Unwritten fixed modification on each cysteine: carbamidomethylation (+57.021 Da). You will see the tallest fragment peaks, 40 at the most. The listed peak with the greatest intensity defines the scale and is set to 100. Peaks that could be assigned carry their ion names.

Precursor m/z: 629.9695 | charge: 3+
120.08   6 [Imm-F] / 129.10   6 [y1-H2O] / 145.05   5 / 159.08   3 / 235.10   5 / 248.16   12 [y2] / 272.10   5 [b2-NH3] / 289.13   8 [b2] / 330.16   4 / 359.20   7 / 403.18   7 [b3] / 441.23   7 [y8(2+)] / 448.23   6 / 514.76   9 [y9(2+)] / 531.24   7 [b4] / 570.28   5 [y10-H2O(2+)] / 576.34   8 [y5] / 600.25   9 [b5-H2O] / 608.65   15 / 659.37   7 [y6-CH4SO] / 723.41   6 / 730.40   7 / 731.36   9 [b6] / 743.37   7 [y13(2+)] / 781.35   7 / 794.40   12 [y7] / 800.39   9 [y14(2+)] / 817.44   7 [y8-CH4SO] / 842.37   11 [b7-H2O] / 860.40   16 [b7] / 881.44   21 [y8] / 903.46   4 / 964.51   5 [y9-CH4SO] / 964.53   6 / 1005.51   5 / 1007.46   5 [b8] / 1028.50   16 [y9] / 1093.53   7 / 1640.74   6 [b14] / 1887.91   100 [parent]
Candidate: CKNQSLEFSAM[Oxidation]KAETK
ID confidence: 99%
Precursor mass error: +0.0 ppm | Share of listed intensity explained: 79% | Measured neutral mass: 1886.887 Da | Order taken from the database: C1-K2, S5-L6, A10-M11, K12-E14, T15-K16

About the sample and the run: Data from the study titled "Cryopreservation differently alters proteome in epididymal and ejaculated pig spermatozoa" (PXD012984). Derived from Sus scrofa domesticus. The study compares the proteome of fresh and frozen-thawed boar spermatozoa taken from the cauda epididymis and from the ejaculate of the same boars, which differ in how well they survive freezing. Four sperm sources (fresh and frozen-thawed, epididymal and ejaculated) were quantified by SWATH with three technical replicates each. Experimental condition: material: spermatozoa. Cleavage enzyme: trypsin. Instrument for these spectra: TripleTOF 5600.